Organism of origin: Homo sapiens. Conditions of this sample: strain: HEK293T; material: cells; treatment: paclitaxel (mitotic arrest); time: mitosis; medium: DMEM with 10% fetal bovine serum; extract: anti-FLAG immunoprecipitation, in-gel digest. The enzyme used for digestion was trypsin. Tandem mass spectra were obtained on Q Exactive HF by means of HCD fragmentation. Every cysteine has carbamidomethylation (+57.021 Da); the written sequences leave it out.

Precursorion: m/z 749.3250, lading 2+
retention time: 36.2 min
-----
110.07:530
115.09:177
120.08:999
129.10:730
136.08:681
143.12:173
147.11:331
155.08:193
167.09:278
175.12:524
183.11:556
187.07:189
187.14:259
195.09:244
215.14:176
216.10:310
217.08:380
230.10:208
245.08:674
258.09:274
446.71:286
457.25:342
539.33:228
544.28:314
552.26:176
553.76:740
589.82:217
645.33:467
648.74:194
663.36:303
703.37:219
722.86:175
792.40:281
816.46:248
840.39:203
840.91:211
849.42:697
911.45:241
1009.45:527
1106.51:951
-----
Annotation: 120.08 [immonium F], 1106.51 [y10], 553.76 [y10(2+)], 849.42 [y8], 245.08 [b2], 1009.45 [y9], 175.12 [y1], 645.33 [y6], 217.08 [a2], 457.25 [y4], 544.28 [y5], 792.40 [y7], 258.09 [internal-PC], 230.10 [internal-PC-28]
Assignment: DEFPCGFTSPANR - near certain
Precursor error: +0.0 ppm; Explained intensity: 50%; Protein: Dedicator of cytokinesis protein 11 (DOCK11, Q5JSL3); Position in protein: 1200-1212; Species: Homo sapiens